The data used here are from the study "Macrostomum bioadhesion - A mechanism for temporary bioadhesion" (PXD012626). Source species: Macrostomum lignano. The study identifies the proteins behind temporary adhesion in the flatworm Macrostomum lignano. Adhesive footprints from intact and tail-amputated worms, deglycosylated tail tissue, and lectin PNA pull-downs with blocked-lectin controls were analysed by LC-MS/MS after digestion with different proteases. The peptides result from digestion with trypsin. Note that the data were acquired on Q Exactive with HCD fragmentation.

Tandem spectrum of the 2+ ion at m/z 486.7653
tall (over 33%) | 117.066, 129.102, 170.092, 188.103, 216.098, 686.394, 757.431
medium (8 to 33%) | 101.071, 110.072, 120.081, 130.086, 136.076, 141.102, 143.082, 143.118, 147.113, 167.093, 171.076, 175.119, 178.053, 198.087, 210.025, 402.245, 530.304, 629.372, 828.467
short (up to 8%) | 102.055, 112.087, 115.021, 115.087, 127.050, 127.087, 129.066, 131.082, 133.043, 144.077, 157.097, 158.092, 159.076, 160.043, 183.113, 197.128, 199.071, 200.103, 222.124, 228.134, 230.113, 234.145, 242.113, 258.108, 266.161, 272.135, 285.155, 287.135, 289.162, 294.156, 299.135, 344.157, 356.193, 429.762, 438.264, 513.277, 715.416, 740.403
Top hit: (cam)-SAAGVQINR (confidence 80%)
Neutral mass: 971.516 Da
What each peak is: {"101.071": "imm Q", "112.087": "imm R-NH3", "115.087": "AA-CO internal", "117.066": "a1", "129.066": "AG internal", "129.102": "GV-CO internal", "143.082": "AA internal", "157.097": "GV internal", "158.092": "y1-NH3", "175.119": "y1", "188.103": "a2", "198.087": "b2-H2O", "200.103": "AAG internal", "216.098": "b2", "228.134": "VQ internal", "272.135": "y2-NH3", "285.155": "GVQ internal", "287.135": "b3", "289.162": "y2", "344.157": "b4", "356.193": "QIN internal", "402.245": "y3", "513.277": "y4-NH3", "530.304": "y4", "629.372": "y5", "686.394": "y6", "740.403": "y7-NH3", "757.431": "y7", "828.467": "y8"}